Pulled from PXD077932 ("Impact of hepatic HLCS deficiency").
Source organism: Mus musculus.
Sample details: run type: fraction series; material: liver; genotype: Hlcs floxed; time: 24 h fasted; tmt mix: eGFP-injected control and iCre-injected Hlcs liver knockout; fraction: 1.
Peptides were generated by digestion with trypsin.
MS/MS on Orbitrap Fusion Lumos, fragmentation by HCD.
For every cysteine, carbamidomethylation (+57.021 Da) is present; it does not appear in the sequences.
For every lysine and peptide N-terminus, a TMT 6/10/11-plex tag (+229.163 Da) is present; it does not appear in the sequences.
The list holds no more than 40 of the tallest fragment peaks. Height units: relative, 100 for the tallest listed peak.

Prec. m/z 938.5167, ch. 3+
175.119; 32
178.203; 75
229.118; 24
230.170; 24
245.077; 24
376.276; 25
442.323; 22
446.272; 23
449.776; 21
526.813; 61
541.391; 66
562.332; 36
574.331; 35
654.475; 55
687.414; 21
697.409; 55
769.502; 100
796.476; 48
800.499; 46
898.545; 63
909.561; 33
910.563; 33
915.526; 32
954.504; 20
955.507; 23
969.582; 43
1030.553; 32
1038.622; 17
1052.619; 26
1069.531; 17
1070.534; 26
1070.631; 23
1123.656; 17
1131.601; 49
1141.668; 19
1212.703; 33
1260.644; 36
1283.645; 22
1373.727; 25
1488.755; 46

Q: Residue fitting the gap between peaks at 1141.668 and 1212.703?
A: Gap of 71.035 observed, consistent with residue mass 71.037 for alanine (A).

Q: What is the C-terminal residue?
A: Arginine, written R.

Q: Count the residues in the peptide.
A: 24 residues.

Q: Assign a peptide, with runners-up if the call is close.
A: VLVLDEATAAIDLETDDLIQGTIR (0.99)

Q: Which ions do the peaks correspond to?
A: 175.12 y1 | 446.27 y4 | 574.33 y5 | 687.41 y6 | 800.50 y7 | 915.53 y8 | 1030.55 y9 | 1131.60 y10 | 1260.64 y11 | 1373.73 y12 | 1488.76 y13 | 442.32 b2 | 541.39 b3 | 654.48 b4 | 769.50 b5 | 898.55 b6 | 969.58 b7 | 1070.63 b8 | 1141.67 b9 | 1212.70 b10 | 1052.62 b8-H2O | 1123.66 b9-H2O | 229.12 internal-LD | 245.08 internal-DE | 230.17 intact tag